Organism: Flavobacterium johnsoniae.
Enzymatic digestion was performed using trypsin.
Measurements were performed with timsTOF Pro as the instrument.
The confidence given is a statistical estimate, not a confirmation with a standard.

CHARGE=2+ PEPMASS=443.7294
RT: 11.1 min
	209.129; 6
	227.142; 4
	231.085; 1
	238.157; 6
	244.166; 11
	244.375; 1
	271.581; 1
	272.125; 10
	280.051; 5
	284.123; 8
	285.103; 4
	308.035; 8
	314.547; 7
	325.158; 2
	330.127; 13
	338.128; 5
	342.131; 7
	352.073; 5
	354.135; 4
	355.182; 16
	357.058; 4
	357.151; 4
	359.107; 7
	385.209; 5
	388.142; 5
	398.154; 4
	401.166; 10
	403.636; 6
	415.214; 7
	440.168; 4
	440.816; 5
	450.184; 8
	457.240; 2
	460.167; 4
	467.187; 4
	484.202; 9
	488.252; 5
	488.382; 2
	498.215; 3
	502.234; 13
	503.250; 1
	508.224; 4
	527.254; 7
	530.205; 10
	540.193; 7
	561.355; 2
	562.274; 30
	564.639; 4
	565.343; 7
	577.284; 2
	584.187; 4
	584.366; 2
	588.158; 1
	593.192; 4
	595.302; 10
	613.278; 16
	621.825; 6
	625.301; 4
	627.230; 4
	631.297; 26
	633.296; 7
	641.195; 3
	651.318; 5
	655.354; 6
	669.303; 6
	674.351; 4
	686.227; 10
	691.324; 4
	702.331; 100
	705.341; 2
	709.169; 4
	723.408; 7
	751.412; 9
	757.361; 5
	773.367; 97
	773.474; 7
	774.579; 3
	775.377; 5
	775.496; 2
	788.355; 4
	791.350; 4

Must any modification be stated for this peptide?
No modifications to list.

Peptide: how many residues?
8 residues in total.

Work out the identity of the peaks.
- 244.166: y2 +PK
- 631.297: y5 +EEE
- 702.331: y6 +A
- 773.367: y7 +A
- 385.209: b4
- 227.142: y2-NH3
- 613.278: y5-H2O
- 238.157: b3-H2O
- 272.125: AAE internal
- 401.166: AAEE internal

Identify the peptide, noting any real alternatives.
  IAAEEEPK [0.98]

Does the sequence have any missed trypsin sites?
No, none.

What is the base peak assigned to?
At m/z 702.331: y6, corresponding to the last 6 residues (AEEEPK), charge 1+.